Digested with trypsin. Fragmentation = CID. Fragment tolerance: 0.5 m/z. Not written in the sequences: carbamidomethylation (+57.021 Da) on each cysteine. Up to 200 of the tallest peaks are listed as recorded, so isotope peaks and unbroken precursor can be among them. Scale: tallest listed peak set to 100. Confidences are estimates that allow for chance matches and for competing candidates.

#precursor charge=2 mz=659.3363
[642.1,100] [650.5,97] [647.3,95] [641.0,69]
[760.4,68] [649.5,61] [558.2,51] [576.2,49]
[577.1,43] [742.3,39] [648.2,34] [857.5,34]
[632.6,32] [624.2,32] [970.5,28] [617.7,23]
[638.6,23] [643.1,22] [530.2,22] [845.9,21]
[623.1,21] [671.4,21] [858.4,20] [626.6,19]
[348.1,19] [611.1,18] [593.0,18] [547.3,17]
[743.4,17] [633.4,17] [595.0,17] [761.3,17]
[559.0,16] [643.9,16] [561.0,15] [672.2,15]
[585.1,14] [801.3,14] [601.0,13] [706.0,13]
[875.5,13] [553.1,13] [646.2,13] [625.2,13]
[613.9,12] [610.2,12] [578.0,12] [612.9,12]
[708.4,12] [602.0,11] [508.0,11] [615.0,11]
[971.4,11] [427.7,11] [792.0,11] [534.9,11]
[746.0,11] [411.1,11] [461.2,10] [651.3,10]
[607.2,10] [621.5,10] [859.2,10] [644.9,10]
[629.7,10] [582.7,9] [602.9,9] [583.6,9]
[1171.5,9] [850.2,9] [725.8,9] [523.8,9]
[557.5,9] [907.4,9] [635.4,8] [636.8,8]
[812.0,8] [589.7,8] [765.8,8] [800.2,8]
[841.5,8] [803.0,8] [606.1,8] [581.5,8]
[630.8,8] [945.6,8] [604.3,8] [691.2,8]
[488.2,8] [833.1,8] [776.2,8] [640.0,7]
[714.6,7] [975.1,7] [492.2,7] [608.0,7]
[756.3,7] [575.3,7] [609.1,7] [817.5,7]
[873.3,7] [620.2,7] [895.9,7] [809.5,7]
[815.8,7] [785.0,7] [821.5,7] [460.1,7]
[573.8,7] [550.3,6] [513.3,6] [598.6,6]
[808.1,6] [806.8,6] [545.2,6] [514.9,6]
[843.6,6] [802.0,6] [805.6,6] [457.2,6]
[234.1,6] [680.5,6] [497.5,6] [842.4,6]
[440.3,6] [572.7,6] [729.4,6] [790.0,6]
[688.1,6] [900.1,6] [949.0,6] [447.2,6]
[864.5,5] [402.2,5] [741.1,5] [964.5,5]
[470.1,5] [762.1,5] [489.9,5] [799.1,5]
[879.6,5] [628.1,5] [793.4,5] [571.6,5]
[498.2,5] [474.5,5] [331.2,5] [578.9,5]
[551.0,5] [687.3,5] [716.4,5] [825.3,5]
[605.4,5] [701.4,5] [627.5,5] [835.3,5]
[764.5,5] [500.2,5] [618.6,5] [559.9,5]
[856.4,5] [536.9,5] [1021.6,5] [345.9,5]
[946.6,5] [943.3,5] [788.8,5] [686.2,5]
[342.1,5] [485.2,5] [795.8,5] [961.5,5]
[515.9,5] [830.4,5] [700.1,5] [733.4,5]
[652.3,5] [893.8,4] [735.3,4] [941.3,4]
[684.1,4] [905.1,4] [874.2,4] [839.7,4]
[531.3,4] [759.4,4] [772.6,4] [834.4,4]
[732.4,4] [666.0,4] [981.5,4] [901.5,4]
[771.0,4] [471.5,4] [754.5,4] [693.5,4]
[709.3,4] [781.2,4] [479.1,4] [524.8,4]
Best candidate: (pyro)-QLEGFLADINSK (99%)
Modifications: cyclisation to pyroglutamate on the N-terminus
Calculated monoisotopic mass: 1316.6612 Da
Intensity explained: 27%
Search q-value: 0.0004
Neutral mass: 1316.658 Da
Peak labels:
234.1 y2
331.2 y3-NH3
348.1 y3
411.1 b4
461.2 y4
530.2 a5
547.3 y10²⁺
558.2 b5
576.2 y5
647.3 y6
648.2 y6 iso1
650.5 p-H2O²⁺
671.4 b6
742.3 b7
743.4 b7 iso1
760.4 y7
761.3 y7 iso1
907.4 y8
964.5 y9
970.5 b9
971.4 b9 iso1
1171.5 b11